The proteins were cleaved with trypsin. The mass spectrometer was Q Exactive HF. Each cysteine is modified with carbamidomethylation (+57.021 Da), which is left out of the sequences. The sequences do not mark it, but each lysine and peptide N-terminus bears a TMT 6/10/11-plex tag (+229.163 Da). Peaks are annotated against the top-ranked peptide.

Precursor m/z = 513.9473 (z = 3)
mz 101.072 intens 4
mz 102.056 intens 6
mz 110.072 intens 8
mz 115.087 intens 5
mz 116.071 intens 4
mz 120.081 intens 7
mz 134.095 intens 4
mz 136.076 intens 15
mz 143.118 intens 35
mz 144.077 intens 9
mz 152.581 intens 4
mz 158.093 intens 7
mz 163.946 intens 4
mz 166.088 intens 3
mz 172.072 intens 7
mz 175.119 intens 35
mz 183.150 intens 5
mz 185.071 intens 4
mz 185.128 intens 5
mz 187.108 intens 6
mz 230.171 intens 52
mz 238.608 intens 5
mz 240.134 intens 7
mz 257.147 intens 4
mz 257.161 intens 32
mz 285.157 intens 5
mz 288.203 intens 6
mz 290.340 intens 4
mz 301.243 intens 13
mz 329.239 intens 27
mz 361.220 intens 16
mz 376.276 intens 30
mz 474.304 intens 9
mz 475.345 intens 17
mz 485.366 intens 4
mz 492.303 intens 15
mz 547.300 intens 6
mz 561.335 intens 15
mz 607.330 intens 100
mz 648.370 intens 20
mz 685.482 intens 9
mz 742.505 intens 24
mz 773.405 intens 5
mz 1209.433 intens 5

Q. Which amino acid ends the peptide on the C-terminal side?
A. R, that is, arginine.

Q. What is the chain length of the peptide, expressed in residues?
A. It has 12 residues.

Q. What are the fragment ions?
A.
136.076,immonium Y
158.093,y1-17
175.119,y1
187.108,SV internal
230.171,whole tag
257.161,y2-17
301.243,a1
329.239,b1
361.220,y3
474.304,y4
492.303,b2
561.335,y5
607.330,b3
648.370,y6
773.405,b5-18

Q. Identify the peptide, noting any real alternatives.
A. VYDPSTSSLSVR (99%)